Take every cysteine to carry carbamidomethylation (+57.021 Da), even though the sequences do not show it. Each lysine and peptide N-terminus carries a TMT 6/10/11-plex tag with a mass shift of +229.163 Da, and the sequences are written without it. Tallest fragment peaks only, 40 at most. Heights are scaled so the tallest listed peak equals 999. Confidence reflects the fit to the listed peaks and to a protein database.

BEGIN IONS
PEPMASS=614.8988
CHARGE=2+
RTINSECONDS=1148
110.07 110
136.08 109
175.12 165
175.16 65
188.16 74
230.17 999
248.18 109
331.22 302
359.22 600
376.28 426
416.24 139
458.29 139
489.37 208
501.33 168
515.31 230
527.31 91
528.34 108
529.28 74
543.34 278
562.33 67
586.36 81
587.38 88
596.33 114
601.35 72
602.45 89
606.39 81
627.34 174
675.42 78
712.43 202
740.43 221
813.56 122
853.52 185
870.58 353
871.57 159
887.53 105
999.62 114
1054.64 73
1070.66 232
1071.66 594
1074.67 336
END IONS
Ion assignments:
376.28	y1+
489.37	y2+
602.45	y3+
813.56	y5+
870.58	y6+
359.22	b1+
416.24	b2+
627.34	b4+
740.43	b5+
853.52	b6+
331.22	a1+
712.43	a5+
606.39	prec-NH3++
230.17	intact tag
871.57	y6+ 13C
Leading candidate: EGPNLLK (prob. 0.99)
Modifications: only the fixed ones
Mass error: +19.3 ppm
Matched intensity: 54%
Cleavages seen: 5 of 6
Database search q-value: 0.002
Order not fixed by the main ion series: P3-N4

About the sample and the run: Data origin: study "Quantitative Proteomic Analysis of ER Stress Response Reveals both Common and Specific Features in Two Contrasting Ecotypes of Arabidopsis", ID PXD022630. In terms of species, the sample is from Arabidopsis thaliana. The sample: material: whole seedlings. Enzyme: trypsin. Tandem mass spectra were obtained on Q Exactive by means of HCD fragmentation.